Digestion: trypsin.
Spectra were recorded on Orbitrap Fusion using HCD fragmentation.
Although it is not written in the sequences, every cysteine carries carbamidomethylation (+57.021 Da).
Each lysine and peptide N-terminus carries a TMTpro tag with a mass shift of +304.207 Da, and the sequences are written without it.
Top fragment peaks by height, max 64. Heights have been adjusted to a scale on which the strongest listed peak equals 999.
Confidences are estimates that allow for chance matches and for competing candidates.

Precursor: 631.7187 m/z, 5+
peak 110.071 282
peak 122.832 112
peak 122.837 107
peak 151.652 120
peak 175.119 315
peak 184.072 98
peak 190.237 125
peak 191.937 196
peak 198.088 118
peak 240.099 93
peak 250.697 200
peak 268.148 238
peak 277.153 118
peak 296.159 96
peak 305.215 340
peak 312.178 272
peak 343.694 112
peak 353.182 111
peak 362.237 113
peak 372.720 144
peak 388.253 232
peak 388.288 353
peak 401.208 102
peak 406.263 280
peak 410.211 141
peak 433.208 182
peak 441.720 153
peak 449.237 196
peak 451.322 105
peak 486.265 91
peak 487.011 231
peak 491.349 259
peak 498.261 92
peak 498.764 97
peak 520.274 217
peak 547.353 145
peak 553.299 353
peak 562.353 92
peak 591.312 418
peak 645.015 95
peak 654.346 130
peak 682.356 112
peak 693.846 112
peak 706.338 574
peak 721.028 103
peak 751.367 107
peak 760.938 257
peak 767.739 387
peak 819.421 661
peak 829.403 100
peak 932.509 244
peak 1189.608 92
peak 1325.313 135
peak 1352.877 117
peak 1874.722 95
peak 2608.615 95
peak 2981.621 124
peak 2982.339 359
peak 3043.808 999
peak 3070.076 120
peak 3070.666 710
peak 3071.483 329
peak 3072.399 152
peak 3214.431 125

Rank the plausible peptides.
TM(ox)TNNLEKNS(ph)QEQLLDAAHHR
Posterior probability: 99%

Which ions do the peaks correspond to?
110.071: imm. H | 175.119: y1 | 296.159: y5 2+ | 305.215: whole tag | 312.178: y2 | 401.208: y7-H2O 2+ | 406.263: b1 | 410.211: y7 2+ | 449.237: y3 | 520.274: y4 | 553.299: b2 | 591.312: y5 | 654.346: b3 | 693.846: y12-H3PO4 2+ | 706.338: y6 | 751.367: b4-NH3 | 819.421: y7 | 932.509: y8 | 1189.608: y10

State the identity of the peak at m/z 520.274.
The peak at m/z 520.274 belongs to y4, i.e. the last 4 residues (AHHR), charge 1+.

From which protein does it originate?
Bridge-like lipid transfer protein family member 1 (Bltp1, A2AAE1), residues 4604 to 4624.

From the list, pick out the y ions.
y1, y2, y3, y4, y5, y6, y7, y8 and y10.

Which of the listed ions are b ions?
b1, b2 and b3.